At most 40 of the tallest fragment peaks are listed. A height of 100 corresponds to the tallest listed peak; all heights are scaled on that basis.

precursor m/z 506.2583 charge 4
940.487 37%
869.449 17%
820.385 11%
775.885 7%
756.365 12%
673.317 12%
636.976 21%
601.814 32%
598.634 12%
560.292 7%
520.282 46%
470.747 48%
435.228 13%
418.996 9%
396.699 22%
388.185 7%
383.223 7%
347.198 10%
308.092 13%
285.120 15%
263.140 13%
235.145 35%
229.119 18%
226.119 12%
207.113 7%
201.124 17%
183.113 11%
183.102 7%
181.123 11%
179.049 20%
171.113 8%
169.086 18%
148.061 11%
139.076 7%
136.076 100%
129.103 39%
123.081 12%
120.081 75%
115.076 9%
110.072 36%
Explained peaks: 148.061 (y1); 285.120 (y2); 756.365 (y6); 869.449 (y7); 435.228 (y7++); 940.487 (y8); 470.747 (y8++); 520.282 (y9++); 601.814 (y10++); 775.885 (y13++); 560.292 (y14+++); 598.634 (y15+++); 636.976 (y16+++); 229.119 (b2); 673.317 (b6); 820.385 (b7); 201.124 (a2); 171.113 (int VA); 235.145 (int YV-CO); 263.140 (int YV); 110.072 (immonium H); 120.081 (immonium F); 136.076 (immonium Y)
Ranking:
1) LDDKNSFYVALERVSHE | confident
Modifications: none
Chemical formula: C89H136N24O30
Monoisotopic mass: 2020.9854 Da
Matched intensity: 73%
Backbone bonds with an ion: 12 of 16
Protein match: Guanine nucleotide exchange factor MSS4 (Rabif, Q91X96)
Protein positions: 107-123
Taxon: Mus musculus
Precursor neutral mass: 2021.004 Da
Residues the ladder does not order: N5-S6, E12-S15

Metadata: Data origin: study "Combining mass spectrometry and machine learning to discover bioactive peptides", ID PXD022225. The biological source of the sample is Mus musculus. Recorded for this sample: material: brain; strain: C57BL/KS; genotype: Lepr db/+; health: lean control; time: age 15 weeks. Sample preparation did not include digestion with a protease. Fragmentation mode: HCD.